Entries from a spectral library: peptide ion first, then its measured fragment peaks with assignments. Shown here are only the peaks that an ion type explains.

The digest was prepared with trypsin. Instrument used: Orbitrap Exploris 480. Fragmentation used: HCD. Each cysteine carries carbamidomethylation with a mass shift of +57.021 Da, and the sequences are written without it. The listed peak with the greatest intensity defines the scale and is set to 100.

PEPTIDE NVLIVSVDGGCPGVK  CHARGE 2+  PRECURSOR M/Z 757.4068
130.0865 1 y1-17
147.1124 4 y1
155.0802 1 int. PG
169.0971 3 int. VS-18
185.1648 3 int. VL-28
186.1234 57 a2
187.1091 1 int. VS
199.1801 9 int. LI-28
213.1598 3 int. VL
214.1182 75 b2
227.1750 11 int. LI
254.1500 2 int. PGV
299.2071 9 a3
303.2025 1 y3
309.1903 1 b3-18
310.1747 2 b3-17
326.2428 4 int. VLI
327.2021 100 b3
400.2550 34 y4
412.2913 3 a4
413.2779 2 int. LIVS
423.2571 2 b4-17
440.2861 36 b4
511.3620 2 a5
522.3300 3 b5-17
539.3531 6 b5
560.2834 3 y5
608.3760 5 b6-18
617.3079 3 y6
626.3857 2 b6
674.3279 21 y7
707.4469 2 b7-18
789.3546 33 y8
888.4230 20 y9
957.4478 3 y10-18
975.4550 69 y10
1056.5078 2 y11-18
1074.5237 72 y11
1187.6086 31 y12
1300.6887 16 y13
Conf.: 0.99

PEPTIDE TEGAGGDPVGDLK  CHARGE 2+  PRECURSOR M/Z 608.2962
101.0708 7 int. GA-28
102.0546 5 E immonium
129.0658 9 int. GA
129.1021 46 y1-18
130.0867 7 y1-17
147.1125 18 y1
159.0753 5 int. EG-28
187.0713 5 int. EG
203.1022 79 a2
213.0850 5 b2-18
231.0974 54 b2
260.1961 9 y2
270.1077 6 b3-18
288.1186 32 b3
331.1619 6 a4
359.1566 7 b4
369.1786 6 int. GDPV
432.2438 14 y4
628.3648 56 y6
743.3939 7 y7
800.4152 12 y8
857.4346 53 y9
928.4727 14 y10
985.4946 100 y11
Conf.: 0.99

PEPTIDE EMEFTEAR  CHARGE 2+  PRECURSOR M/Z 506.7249
102.0550 71 a1
104.0529 12 M immonium
120.0808 64 F immonium
175.1190 54 y1
233.0953 55 a2
243.0797 29 b2-18
246.1553 49 y2
261.0905 25 b2
372.1217 20 b3-18
375.1971 33 y3
476.2463 88 y4
623.3143 94 y5
734.3446 26 y6-18
752.3563 100 y6
883.3979 10 y7
Conf.: 0.99

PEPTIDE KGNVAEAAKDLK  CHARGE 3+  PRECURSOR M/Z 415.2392
102.0552 5 E immonium
129.1023 100 y1-18
130.0866 4 y1-17
147.1128 8 y1
242.1873 3 y2-18
327.1681 1 b7-17(2+)
371.1942 1 b8(2+)
470.2734 2 b5
503.3187 9 y4
574.3563 7 y5
581.3033 2 b6-18
599.3172 4 b6
645.3939 6 y6
670.3552 5 b7
774.4344 5 y7
845.4728 12 y8
Conf.: 0.95

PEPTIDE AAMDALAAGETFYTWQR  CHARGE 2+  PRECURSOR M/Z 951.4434
104.0527 10 M immonium
175.1185 16 y1
300.1555 10 int. DAL
303.1774 9 y2
313.1873 12 int. LAAG
318.1119 16 int. AMD
329.1453 17 int. AAGE
371.1917 10 int. DALA
389.1500 18 b4
460.1870 27 b5
489.2571 12 y3
545.2733 9 a6
573.2692 23 b6
590.3067 18 y4
616.3167 8 a7
621.2908 23 y10-17(2+)
644.3080 24 b7
715.3463 10 b8
753.3634 15 y5
900.4257 12 y6
1001.4743 23 y7
1130.5227 17 y8
1187.5487 100 y9
1258.5853 84 y10
1329.6246 85 y11
1442.7146 26 y12
Conf.: 0.99